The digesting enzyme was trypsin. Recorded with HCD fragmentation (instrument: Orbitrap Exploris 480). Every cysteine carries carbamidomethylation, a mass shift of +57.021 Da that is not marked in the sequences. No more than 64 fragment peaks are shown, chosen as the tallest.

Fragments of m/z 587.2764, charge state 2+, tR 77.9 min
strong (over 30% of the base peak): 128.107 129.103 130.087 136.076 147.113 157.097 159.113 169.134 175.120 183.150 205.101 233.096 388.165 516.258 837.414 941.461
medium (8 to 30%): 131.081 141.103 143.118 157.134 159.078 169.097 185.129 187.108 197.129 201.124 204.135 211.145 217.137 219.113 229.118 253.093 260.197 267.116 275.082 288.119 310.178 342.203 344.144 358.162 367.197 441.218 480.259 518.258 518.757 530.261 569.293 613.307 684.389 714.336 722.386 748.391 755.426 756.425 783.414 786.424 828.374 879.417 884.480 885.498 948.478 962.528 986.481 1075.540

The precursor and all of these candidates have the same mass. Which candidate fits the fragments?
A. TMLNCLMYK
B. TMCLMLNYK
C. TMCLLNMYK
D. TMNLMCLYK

Option A.

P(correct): 0.99
Labelled peaks: y1 (147.113), y2 (310.178), y3 (441.218), y5 (714.336), y6 (828.374), y7 (941.461), b2 (233.096), y1-H2O (129.103), y1-NH3 (130.087), a2 (205.101), int LNC (388.165), imm(Y) (136.076)